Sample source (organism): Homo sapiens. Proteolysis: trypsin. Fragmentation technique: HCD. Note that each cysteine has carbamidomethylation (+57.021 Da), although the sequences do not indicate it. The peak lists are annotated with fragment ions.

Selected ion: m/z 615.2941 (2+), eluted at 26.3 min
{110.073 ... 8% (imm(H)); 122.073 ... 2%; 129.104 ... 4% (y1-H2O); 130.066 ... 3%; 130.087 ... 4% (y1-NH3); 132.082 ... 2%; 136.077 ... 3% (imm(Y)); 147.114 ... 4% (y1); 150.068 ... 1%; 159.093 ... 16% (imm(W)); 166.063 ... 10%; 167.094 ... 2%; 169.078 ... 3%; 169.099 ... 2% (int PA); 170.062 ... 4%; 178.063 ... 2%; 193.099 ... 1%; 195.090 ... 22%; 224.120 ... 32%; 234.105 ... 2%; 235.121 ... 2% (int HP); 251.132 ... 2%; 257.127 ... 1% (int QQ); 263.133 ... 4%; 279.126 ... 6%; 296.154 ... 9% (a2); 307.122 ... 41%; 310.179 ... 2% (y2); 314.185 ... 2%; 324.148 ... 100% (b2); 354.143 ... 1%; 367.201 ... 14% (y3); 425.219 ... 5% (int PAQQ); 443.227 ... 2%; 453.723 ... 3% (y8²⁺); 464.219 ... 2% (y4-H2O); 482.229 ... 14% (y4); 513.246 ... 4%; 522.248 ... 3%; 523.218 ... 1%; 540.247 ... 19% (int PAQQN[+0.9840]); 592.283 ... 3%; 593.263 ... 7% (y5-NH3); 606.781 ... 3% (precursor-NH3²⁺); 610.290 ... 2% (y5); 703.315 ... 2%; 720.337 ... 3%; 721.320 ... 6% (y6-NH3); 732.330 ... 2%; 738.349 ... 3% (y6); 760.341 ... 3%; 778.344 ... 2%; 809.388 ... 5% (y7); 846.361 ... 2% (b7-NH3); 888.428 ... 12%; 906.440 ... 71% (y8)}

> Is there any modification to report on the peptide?
Yep: deamidation on N7.

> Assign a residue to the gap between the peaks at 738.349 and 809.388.
They sit 71.039 apart, and that matches alanine (A) (residue mass 71.037).

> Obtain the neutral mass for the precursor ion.
Mass (neutral) 1228.574 Da, computed as (m/z − 1.00728) × 2.

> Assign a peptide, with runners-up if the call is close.
WHPAQQN[+0.9840]GYK
Chance of being right: 99%

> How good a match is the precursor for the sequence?
Error in ppm: +9.0 (calculated m/z 615.2885).

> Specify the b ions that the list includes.
b2.